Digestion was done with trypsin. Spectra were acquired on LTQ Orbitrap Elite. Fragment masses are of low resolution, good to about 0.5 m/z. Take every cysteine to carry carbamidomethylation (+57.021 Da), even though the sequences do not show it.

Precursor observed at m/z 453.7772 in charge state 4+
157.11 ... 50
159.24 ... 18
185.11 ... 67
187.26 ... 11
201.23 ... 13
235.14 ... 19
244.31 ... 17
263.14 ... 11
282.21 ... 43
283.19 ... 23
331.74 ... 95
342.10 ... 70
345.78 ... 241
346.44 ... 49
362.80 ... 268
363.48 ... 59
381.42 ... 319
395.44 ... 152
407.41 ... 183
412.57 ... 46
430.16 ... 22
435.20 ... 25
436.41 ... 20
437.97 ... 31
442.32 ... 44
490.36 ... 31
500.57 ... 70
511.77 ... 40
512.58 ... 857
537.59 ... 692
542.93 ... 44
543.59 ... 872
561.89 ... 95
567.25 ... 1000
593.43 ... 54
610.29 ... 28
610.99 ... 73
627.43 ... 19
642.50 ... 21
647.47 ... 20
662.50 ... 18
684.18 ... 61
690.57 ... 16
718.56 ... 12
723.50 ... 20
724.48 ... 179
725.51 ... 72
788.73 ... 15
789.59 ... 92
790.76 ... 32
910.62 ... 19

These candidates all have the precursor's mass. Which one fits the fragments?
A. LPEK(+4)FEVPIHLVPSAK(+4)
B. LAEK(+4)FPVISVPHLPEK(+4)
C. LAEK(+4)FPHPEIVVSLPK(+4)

B
Ion types: b and y; matched: 3 for A, 23 for B and 11 for C.

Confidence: almost certain
Identified fragments: a2 at 157.11; b2 at 185.11; b6^2+ at 345.78; y6^2+ at 362.80; b7^2+ at 395.44; y11^3+ at 407.41; y4 at 490.36; y9^2+ at 512.58; y14-18^3+ at 537.59; y14^3+ at 543.59; y10^2+ at 561.89; y15^3+ at 567.25; y12^2+ at 684.18; y6 at 724.48; y6 isotope at 725.51; b7 at 789.59; b7 isotope at 790.76; y8 at 910.62